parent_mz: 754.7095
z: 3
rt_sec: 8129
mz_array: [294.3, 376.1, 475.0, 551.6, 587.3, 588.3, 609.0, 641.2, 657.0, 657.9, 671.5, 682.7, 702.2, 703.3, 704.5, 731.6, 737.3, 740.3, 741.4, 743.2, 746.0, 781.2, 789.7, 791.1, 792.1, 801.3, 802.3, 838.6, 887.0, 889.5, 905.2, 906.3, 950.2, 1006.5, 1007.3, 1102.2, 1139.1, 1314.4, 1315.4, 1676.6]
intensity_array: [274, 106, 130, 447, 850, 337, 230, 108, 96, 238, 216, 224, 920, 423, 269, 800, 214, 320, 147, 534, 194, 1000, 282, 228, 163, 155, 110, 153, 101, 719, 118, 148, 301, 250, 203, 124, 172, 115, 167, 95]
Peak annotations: 376.1 = y1, 587.3 = y3, 294.3 = y3 2+, 702.2 = y4, 801.3 = y5, 475.0 = y6 2+, 1314.4 = b9, 657.9 = b9 2+, 731.6 = b10 2+, 781.2 = b11 2+, 838.6 = b12 2+, 551.6 = b8-H3PO4 2+, 609.0 = b9-H3PO4 2+, 682.7 = b10-H3PO4 2+, 789.7 = b12-H3PO4 2+, 887.0 = b13 2+ or y13-H2O 2+, 588.3 = y3 isotope, 703.3 = y4 isotope
Proposed sequence: (tmt)-IEFEGQS(ph)VDFVDPNK(tmt)
Estimated probability: 0.90
Competing matches: nothing close
Modifications: a TMT 6/10/11-plex tag on the N-terminus, phosphorylation on S7 and a TMT 6/10/11-plex tag on K15; Theoretical neutral mass: 2261.1023 Da; Matched intensity: 58%; Taxon: Mus musculus

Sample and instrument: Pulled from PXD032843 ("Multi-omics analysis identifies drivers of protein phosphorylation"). The origin of the sample is Mus musculus. Experimental condition: strain: Collaborative Cross strains (mixed in multiplex); material: liver; treatment: fasted 6 hours; extract: Fe-NTA phosphopeptide enrichment; multiplexed samples: male and female mice of 58 Collaborative Cross strains plus pooled reference. Cleaved with trypsin. Note that fragmentation was by CID. The fragment scans are low resolution (about ±0.5 m/z).